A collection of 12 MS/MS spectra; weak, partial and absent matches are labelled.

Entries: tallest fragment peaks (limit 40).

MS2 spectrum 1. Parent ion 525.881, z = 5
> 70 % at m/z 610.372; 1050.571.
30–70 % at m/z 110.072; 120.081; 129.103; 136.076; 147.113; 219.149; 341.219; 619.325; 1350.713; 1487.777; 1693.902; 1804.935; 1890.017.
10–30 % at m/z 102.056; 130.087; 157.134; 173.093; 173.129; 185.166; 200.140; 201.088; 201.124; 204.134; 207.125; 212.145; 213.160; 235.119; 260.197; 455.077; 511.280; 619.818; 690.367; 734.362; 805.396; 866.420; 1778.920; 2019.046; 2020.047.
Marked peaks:
* 147.11 = y1 +K
* 260.20 = y2 +I
* 690.37 = y6
* 511.28 = b8++
* 619.33 = b10++ +SE
* 1350.71 = b11 +L
* 1487.78 = b12 +H
* 129.10 = y1-H2O
* 130.09 = y1-NH3
* 1804.94 = b15-H2O
* 2019.05 = b17-H2O
* 2020.05 = b17-NH3
* 102.06 = imm(E)
* 110.07 = imm(H)
* 120.08 = imm(F)
* 136.08 = imm(Y)
Putative peptide: RIREFGVYSELHPHTLTAEEIK
Confidence: 90%
Modifications: none
Elemental formula: C118H185N33O35
From protein: GMP synthase [glutamine-hydrolyzing] (guaA, P29727)
Position in protein: 25-46
Residues the ladder does not order: R1-Y8, S9-E10, P13-L16, T17-E20

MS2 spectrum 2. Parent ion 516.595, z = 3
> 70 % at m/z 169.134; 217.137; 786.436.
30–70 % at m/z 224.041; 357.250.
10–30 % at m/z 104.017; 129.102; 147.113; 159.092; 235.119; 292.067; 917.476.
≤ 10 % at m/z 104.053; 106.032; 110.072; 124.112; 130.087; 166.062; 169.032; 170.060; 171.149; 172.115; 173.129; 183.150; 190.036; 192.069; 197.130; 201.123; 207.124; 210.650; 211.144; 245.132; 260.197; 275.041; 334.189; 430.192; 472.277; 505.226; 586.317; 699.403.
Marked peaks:
* 147.11 = y1 +K
* 505.23 = y5
* 472.28 = b5
* 129.10 = y1-H2O
* 130.09 = y1-NH3
* 430.19 = y4-H2O
* 159.09 = imm(W)
Putative peptide: SSVVVVGTQWGDEGK
Confidence: 60%

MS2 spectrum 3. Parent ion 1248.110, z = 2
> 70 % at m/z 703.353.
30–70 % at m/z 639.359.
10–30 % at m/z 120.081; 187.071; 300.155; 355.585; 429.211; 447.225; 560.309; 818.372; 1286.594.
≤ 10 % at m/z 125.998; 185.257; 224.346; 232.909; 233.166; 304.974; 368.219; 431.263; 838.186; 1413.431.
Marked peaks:
* 703.35 = y6
* 818.37 = y7 +D
* 1286.59 = y11
* 187.07 = b2 +EG
* 300.16 = b3 +L
* 447.23 = b4 +F
* 560.31 = b5 +L
* 639.36 = y6-CH4SO
* 429.21 = b4-H2O
* 431.26 = int. GLFL
* 120.08 = imm(F)
Putative peptide: EGLFLIGTTNYPEEIDPGLM[Oxidation]NR
Confidence: 90%
Modifications: oxidation on M20
Elemental formula: C110H171N27O37S
From protein: Uncharacterized ATPase YjoB (yjoB, O34703)
Position in protein: 304-325
Residues the ladder does not order: E1-G2, I6-Y11, P12-I15, P17-R22

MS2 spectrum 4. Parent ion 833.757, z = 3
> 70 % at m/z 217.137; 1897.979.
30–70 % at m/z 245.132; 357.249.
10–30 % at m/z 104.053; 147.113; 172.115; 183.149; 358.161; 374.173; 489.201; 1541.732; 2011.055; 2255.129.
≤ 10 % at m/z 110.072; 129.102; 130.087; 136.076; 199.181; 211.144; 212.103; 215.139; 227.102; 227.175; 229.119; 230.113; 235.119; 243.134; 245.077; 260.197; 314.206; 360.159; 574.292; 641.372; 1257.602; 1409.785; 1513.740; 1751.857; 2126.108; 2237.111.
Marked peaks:
* 147.11 = y1 +K
* 260.20 = y2 +I
* 357.25 = y3 +P
* 641.37 = y5 +FH
* 1409.79 = y12
* 1897.98 = y16
* 2011.06 = y17 +L
* 2126.11 = y18 +D
* 2255.13 = y19 +E
* 245.13 = b2 +ML
* 374.17 = b3 +E
* 489.20 = b4 +D
* 129.10 = y1-H2O
* 130.09 = y1-NH3
* 2237.11 = y19-H2O
* 217.14 = a2
* 183.15 = int. LP-CO
* 199.18 = int. LL-CO
* 211.14 = int. LP
* 215.14 = int. LE-CO
* 227.10 = int. PE
* 227.18 = int. LL
* 229.12 = int. DL
* 235.12 = int. HP
* 243.13 = int. LE
* 245.08 = int. ED
* 358.16 = int. LED
* 104.05 = imm(M)
* 110.07 = imm(H)
Putative peptide: MLEDLPEFDALLERGEFHPIK
Confidence: 90%
Modifications: none
Elemental formula: C114H175N27O34S
From protein: Carboxypeptidase 1 (ypwA, P50848)
Position in protein: 434-454
Residues the ladder does not order: M1-L2, P6-D9, A10-E16, F17-H18

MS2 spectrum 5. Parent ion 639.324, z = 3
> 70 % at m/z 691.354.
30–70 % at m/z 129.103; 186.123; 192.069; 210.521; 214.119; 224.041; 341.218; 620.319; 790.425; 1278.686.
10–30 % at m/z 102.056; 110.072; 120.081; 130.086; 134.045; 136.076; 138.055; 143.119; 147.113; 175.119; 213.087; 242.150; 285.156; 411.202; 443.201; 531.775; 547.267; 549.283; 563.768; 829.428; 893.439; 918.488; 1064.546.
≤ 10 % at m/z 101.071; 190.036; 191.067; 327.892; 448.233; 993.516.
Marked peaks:
* 175.12 = y1 +R
* 448.23 = y3 +C[+71.0371]V
* 549.28 = y4 +T
* 620.32 = y5 +A
* 691.35 = y6 +A
* 790.43 = y7 +V
* 918.49 = y8 +Q
* 443.20 = b7++
* 563.77 = b9++ +LQ
* 242.15 = int. VAA
* 341.22 = int. LQV
* 101.07 = imm(Q)
* 110.07 = imm(H)
Putative peptide: KIM[+15.9949]HM[+15.9949]PDLQVAATC[+71.0371]VR
Confidence: 90%
From protein: Aspartate-semialdehyde dehydrogenase (asd, Q04797)
Position in protein: 228-243

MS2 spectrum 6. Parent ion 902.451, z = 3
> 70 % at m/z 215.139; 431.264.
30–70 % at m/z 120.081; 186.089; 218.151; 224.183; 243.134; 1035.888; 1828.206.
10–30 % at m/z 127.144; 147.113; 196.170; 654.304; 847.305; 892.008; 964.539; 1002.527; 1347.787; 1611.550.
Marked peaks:
* 147.11 = y1 +K
* 218.15 = y2 +A
* 431.26 = y4 +NV
* 1002.53 = y10
* 243.13 = b2 +EI
* 654.30 = b6
* 215.14 = a2
* 186.09 = int. AN
* 120.08 = imm(F)
Putative peptide: EIANPEEIFLVVDSM[Oxidation]TGQDAVNVAK
Confidence: 90%
Modifications: oxidation on M15
Elemental formula: C117H189N29O42S
From protein: Signal recognition particle protein (ffh, P37105)
Position in protein: 211-235
Residues the ladder does not order: E1-I2, A3-E6, E7-M15, T16-V21, N22-V23

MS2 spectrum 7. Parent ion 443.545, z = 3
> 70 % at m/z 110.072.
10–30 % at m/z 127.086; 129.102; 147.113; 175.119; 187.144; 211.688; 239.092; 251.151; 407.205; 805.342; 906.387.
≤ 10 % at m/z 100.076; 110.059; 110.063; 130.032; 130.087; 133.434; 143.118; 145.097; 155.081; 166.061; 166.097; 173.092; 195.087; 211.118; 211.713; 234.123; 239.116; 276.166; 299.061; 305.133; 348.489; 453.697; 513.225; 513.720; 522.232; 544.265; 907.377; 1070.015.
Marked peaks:
* 175.12 = y1 +R
* 276.17 = y2 +T
* 407.21 = y3 +M
* 544.27 = y4 +H
* 805.34 = y6 +SC[+71.0371]
* 906.39 = y7 +T
* 453.70 = y7++
* 522.23 = y8++ +H
* 348.49 = y8+++
* 173.09 = b2 +AT
* 513.23 = y8-H2O++
* 513.72 = y8-NH3++
* 155.08 = b2-H2O
* 145.10 = a2
* 251.15 = int. LH
* 110.07 = imm(H)
Putative peptide: ATLHTSC[+71.0371]HMTR
Confidence: 90%
From protein: Lactate utilization protein A (lutA, O07020)
Position in protein: 131-141

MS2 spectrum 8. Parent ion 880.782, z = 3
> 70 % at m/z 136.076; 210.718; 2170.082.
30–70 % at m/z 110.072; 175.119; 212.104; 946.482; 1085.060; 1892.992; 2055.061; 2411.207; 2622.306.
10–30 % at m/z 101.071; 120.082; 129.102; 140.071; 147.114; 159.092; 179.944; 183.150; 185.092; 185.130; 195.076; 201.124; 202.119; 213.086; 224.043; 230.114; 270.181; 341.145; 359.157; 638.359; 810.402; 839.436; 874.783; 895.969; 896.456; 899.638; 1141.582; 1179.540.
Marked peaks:
* 175.12 = y1 +R
* 638.36 = y10++
* 839.44 = y14++
* 895.97 = y15++ +L
* 946.48 = y16++ +T
* 2055.06 = y17 +Y
* 1085.06 = y18++ +N
* 1141.58 = y19++ +I
* 2411.21 = y20 +E
* 230.11 = b2 +QT
* 359.16 = b3 +E
* 212.10 = b2-H2O
* 213.09 = b2-NH3
* 341.15 = b3-H2O
* 101.07 = a1
* 202.12 = a2
* 874.78 = prec-H2O+++
* 201.12 = int. LS
* 120.08 = imm(F)
* 136.08 = imm(Y)
Putative peptide: QTEINYTLSAEDRIENQFTVLR
Confidence: 90%
Modifications: none
Elemental formula: C114H182N32O40
From protein: Tyrosine--tRNA ligase (tyrS, A0A0C3K4D3)
Position in protein: 389-410
Residues the ladder does not order: Q1-T2, S9-D12, R13-L21

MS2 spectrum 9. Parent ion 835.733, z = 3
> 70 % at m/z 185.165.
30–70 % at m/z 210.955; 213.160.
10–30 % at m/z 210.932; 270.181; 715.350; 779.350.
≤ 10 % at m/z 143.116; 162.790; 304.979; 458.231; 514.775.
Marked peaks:
* 779.35 = y7
* 213.16 = b2 +LV
* 270.18 = b3 +G
* 715.35 = y7-CH4SO
* 185.17 = a2
Putative peptide: LVGLEGFEHQYPDQLSGGM[Oxidation]QQR
Confidence: 60%

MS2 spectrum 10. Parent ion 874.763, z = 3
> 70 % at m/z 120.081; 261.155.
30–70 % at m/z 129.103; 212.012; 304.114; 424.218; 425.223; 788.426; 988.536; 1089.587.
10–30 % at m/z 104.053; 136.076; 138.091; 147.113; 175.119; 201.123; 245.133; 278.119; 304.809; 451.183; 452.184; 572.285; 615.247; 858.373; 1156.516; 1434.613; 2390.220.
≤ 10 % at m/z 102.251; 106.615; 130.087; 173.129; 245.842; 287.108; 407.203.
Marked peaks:
* 175.12 = y1 +R
* 788.43 = y7
* 988.54 = y9 +SI
* 1089.59 = y10 +T
* 245.13 = b2 +IM
* 1156.52 = b11
* 1434.61 = b13 +FM
* 104.05 = imm(M)
* 120.08 = imm(F)
Putative peptide: IMVAGHM[Oxidation]DEVGFMVTSITDNGLLR
Confidence: 75%
Other possibilities: IMVAGHMDEVGFM[Oxidation]VTSITDNGLLR - 15%
Localization is not certain.
From protein: Putative aminopeptidase YtoP (ytoP, O34924)
Position in protein: 61-84

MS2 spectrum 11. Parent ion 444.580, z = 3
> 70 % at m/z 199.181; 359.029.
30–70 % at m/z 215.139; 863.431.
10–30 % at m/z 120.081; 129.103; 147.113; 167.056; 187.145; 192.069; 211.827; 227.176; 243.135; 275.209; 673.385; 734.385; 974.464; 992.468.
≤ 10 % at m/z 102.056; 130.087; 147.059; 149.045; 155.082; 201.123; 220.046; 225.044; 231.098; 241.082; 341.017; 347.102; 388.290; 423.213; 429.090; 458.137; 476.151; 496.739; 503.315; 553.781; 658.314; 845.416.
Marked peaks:
* 147.11 = y1 +K
* 275.21 = y2 +K
* 388.29 = y3 +I
* 503.32 = y4 +D
* 734.39 = y6 +GC[+71.0371]
* 863.43 = y7 +E
* 992.47 = y8 +E
* 496.74 = y8++
* 227.18 = b2 +LL
* 129.10 = y1-H2O
* 130.09 = y1-NH3
* 845.42 = y7-H2O
* 423.21 = y7-H2O++
* 974.46 = y8-H2O
* 199.18 = a2
* 215.14 = int. IE-CO
* 243.14 = int. IE
* 347.10 = int. GC[+71.0371]D
* 102.06 = imm(E)
Putative peptide: LLIEEGC[+71.0371]DIKK
Confidence: 90%
From protein: Succinate--CoA ligase [ADP-forming] subunit beta (sucC, P80886)
Position in protein: 96-106

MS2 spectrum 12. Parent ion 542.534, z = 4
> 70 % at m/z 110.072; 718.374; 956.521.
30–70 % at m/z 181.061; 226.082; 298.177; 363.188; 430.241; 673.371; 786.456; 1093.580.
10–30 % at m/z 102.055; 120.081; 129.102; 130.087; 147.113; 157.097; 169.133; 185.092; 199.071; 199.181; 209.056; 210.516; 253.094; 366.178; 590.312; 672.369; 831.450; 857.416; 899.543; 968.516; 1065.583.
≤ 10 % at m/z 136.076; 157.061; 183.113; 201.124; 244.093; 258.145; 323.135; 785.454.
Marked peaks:
* 147.11 = y1 +K
* 363.19 = y3 +SE
* 590.31 = y6 +GAV
* 718.37 = y8 +GA
* 831.45 = y9 +I
* 968.52 = y10 +H
* 244.09 = b2 +EN
* 129.10 = y1-H2O
* 130.09 = y1-NH3
* 258.15 = y2-H2O
* 226.08 = b2-H2O
* 323.14 = b3-H2O
* 102.06 = a1
* 366.18 = int. IDH
* 110.07 = imm(H)
* 120.08 = imm(F)
Putative peptide: ENPVRFEVIDHIGAGAVSEK
Confidence: 90%
Modifications: none
Elemental formula: C95H151N27O31
From protein: Molybdopterin molybdenumtransferase (moeA, O31703)
Position in protein: 73-92
Residues the ladder does not order: E1-N2, P3-D10, G13-A14, G15-V17, S18-E19

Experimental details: Material from Bacillus subtilis subsp. subtilis str. 168 was analysed. The proteins had been digested by trypsin. MS instrument: Q Exactive.